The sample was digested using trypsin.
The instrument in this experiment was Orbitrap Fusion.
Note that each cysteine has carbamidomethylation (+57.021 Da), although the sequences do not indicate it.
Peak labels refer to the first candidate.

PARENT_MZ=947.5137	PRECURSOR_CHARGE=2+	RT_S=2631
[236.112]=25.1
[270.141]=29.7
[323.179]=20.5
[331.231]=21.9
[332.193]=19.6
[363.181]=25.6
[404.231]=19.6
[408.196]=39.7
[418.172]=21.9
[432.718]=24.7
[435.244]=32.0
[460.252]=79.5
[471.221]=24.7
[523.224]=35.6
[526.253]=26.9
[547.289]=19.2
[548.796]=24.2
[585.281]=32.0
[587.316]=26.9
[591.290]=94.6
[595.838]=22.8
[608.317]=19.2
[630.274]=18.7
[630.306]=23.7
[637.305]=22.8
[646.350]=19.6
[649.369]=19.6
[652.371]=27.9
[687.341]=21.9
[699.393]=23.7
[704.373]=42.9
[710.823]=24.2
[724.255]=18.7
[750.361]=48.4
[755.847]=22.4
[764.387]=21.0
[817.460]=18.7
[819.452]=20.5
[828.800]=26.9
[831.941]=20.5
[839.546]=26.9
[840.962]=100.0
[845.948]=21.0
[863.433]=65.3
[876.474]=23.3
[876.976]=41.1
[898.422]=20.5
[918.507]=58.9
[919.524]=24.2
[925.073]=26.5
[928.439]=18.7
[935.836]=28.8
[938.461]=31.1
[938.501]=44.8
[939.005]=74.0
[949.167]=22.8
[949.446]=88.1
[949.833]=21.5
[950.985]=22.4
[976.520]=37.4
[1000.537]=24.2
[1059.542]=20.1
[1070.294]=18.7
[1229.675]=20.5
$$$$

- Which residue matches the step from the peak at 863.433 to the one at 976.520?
  The spacing of 113.087 matches leucine or isoleucine (L/I), whose residue mass is 113.084.

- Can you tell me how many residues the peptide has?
  19 residues.

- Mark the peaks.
  * 332.19 = y_3
* 408.20 = b_5
* 460.25 = y_5
* 523.22 = b_6
* 587.32 = b_12-NH3(2+)
* 591.29 = y_6
* 595.84 = b_12(2+)
* 652.37 = b_13(2+)
* 687.34 = y_7-NH3
* 704.37 = y_7
* 750.36 = b_8
* 817.46 = y_8
* 831.94 = y_16-H2O(2+)
* 840.96 = y_16(2+)
* 845.95 = b_17(2+)
* 863.43 = b_9
* 876.47 = y_17(2+)
* 876.98 = y_17(2+) 13C
* 918.51 = y_9
* 938.50 = precursor-H2O(2+)
* 939.01 = precursor-NH3(2+)
* 976.52 = b_10
* 1059.54 = b_11-H2O

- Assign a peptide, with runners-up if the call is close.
  AAAHGDINLITLLMGAQGK (confidence 0.99)